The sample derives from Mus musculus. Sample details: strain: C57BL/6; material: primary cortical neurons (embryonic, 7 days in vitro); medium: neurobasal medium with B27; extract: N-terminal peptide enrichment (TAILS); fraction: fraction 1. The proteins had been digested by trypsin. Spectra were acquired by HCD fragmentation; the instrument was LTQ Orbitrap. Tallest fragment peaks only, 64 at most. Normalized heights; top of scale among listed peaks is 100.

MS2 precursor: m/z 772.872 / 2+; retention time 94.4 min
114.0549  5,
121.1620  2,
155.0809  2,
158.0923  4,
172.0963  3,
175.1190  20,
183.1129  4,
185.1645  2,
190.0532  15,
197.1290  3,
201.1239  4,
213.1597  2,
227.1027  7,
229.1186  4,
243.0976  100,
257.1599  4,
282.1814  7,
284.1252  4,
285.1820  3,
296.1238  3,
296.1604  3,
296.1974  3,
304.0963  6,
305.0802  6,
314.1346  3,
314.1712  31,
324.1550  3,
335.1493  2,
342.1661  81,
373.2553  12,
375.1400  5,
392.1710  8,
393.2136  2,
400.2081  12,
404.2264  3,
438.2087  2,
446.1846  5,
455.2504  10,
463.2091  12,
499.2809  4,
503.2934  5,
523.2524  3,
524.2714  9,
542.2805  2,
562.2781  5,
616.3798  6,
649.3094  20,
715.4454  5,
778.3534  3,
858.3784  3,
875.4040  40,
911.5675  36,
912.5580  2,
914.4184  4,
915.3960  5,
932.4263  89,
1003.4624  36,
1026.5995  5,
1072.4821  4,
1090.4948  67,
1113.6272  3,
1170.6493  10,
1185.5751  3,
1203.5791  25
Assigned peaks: 114.0549 b1+, 155.0809 int(GP), 158.0923 y1-NH3+, 175.1190 y1+, 183.1129 int(LS-H2O), 185.1645 int(VL-CO), 201.1239 int(LS), 213.1597 int(VL), 227.1027 int(PE), 229.1186 int(EV), 243.0976 b2+, 284.1252 int(GPE), 296.1238 int(PES-H2O), 314.1346 int(PES), 314.1712 a3+, 324.1550 b3-H2O+, 335.1493 y2+, 342.1661 b3+, 392.1710 y3+, 438.2087 y8++, 446.1846 y4-NH3+, 455.2504 b4+, 463.2091 y4+, 524.2714 b5-H2O+, 542.2805 b5+, 562.2781 y5+, 649.3094 y6+, 778.3534 y7+, 858.3784 y8-NH3+, 875.4040 y8+, 914.4184 y9-H2O+, 915.3960 y9-NH3+, 932.4263 y9+, 1003.4624 y10+, 1072.4821 y11-H2O+, 1090.4948 y11+, 1185.5751 y12-H2O+, 1203.5791 y12+
Proposed peptide: (+42.01)-AEVLSAGPESVAGC(+57.02)R (secure, 99%)
Modifications: acetylation on the N-terminus and carbamidomethylation on C14; Bond coverage: 14 of 14; Protein match: Exosome complex component RRP40 (Exosc3, Q7TQK4); Taxon: Mus musculus; Measured neutral mass: 1543.729 Da; Residues whose order the peaks leave open: none